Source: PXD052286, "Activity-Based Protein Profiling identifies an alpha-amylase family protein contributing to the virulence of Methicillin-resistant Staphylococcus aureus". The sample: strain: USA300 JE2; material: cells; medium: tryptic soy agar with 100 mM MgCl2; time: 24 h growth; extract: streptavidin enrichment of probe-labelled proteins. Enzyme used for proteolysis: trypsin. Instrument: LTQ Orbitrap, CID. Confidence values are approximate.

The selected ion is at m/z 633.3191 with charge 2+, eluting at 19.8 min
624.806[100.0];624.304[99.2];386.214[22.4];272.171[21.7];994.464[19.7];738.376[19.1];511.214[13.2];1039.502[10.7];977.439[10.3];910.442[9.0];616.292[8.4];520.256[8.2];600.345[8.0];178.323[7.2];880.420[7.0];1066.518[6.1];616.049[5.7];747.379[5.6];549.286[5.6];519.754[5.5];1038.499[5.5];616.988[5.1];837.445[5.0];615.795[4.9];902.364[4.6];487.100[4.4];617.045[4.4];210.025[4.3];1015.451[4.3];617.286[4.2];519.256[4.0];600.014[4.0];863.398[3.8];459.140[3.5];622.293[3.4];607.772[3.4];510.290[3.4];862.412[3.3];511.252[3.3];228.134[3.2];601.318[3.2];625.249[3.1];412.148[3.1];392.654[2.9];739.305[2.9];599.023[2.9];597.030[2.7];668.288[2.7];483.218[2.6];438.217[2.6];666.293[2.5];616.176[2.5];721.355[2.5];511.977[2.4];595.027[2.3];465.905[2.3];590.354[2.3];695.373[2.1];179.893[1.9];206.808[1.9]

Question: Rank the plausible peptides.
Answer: LNQYM[Oxidation]TLNPR
Match probability: 99%
Lower-ranked matches: none

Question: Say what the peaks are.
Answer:
272.171	y2
386.214	y3
600.345	y5
747.379	y6
910.442	y7
1038.499	y8
519.754	y8++
228.134	b2
519.256	b4
666.293	b5
880.420	b7
994.464	b8
862.412	b7-H2O
863.398	b7-NH3
977.439	b8-NH3
601.318	precursor-CH4SO++
624.806	precursor-NH3++

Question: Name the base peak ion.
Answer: Ion precursor-NH3++ is the peak at m/z 624.806: the whole peptide after loss of ammonia.

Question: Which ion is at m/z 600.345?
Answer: The ion y5 accounts for m/z 600.345: the last 5 residues (TLNPR), charge 1+.